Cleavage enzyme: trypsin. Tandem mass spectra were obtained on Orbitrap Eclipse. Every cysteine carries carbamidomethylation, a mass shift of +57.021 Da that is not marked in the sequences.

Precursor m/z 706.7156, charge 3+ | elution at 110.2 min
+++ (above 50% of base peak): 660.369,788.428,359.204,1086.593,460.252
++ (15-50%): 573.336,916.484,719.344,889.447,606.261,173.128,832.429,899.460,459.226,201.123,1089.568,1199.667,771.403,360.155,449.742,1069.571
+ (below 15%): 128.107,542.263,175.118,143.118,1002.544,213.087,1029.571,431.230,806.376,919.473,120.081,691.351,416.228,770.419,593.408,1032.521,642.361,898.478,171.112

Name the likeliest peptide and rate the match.
1) VTPDFVM[Oxidation]LLGLQQSLTPSR 99%

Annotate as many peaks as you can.
y6 = 660.369, y7 = 788.428, y3 = 359.204, y10 = 1086.593, y4 = 460.252, y5 = 573.336, y8 = 916.484, int PDFVM[Oxidation]L = 719.344, int PDFVM[Oxidation] = 606.261, a2 = 173.128, y8-NH3 = 899.460, int PDFV = 459.226, b2 = 201.123, b10 = 1089.568, y11 = 1199.667, y7-NH3 = 771.403, int PDF = 360.155, y8-H2O^2 = 449.742, y10-NH3 = 1069.571, b5-H2O = 542.263, y1 = 175.118, int LG-CO = 143.118, int PD = 213.087, y9 = 1029.571, int M[Oxidation]LLG = 431.230, b7 = 806.376, Imm-F = 120.081, y7-H2O = 770.419, y6-H2O = 642.361, y8-H2O = 898.478, int LG = 171.112

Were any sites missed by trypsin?
No site was missed.